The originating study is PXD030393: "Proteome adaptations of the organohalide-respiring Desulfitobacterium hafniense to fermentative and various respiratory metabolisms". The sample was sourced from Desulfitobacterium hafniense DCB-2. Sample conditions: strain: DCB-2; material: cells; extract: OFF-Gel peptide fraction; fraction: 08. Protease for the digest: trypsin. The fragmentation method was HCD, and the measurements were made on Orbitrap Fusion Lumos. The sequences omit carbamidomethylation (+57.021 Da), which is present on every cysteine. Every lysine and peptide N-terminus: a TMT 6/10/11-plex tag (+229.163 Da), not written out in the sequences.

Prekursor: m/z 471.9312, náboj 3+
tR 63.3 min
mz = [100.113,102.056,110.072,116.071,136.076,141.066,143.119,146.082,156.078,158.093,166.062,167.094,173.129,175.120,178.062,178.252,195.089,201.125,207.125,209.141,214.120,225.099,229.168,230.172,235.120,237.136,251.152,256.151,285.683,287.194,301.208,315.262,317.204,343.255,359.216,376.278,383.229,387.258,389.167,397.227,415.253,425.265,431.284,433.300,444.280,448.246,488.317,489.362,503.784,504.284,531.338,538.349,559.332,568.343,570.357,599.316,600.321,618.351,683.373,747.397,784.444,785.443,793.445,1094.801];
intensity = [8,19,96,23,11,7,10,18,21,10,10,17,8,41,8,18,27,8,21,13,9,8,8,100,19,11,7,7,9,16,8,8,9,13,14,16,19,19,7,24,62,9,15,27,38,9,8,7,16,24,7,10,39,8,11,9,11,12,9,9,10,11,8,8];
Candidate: SMLGEELHLR
Probability correct: 0.99
Other possibilities: none found
Chemical formula: C58[13C]4H105N16[15N]O18S; Monoisotopic mass: 1412.7649 Da; Mass error: +4.9 ppm; Matched intensity: 29%; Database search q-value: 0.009; Protein's organism: Desulfitobacterium hafniense; Measured neutral mass: 1412.772 Da
Annotated peaks: 102.056 [imm(E)], 110.072 [imm(H)], 158.093 [y1-NH3], 175.120 [y1], 230.172 [whole tag], 317.204 [b1], 425.265 [y3], 448.246 [b2], 538.349 [y4], 618.351 [b4], 747.397 [b5]